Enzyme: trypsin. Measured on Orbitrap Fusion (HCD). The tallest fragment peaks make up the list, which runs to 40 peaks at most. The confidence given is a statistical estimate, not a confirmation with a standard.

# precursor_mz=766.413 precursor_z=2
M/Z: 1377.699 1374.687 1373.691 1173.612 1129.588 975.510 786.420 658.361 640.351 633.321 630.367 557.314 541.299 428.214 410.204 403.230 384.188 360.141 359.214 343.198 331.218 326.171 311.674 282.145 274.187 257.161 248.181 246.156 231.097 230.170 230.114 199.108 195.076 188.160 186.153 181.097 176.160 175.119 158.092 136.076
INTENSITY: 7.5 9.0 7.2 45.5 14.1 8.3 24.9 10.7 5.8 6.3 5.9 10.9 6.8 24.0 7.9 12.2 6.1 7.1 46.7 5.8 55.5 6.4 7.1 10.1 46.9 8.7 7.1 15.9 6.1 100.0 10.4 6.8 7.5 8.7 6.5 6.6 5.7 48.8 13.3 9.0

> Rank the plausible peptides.
(tmt)-EPTTQITEEVR
Confidence: 0.99

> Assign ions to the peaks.
158.09 [y1-NH3], 175.12 [y1], 181.10 [PT-H2O internal], 199.11 [PT internal], 230.11 [TQ internal], 230.17 [whole tag], 231.10 [TE internal], 257.16 [y2-NH3], 274.19 [y2], 331.22 [a1], 343.20 [TQI internal], 359.21 [b1], 360.14 [TEE internal], 403.23 [y3], 428.21 [PTTQ internal], 541.30 [PTTQI internal], 557.31 [b3], 630.37 [a4], 633.32 [y5], 640.35 [b4-H2O], 658.36 [b4], 786.42 [b5], 975.51 [y8], 1129.59 [b8], 1173.61 [y10]

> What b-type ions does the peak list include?
b1, b3, b4, b5 and b8.

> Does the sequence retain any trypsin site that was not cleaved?
None were missed.

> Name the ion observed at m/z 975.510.
The ion observed at m/z 975.510 is y8. It represents the last 8 residues (TQITEEVR), charge 1+.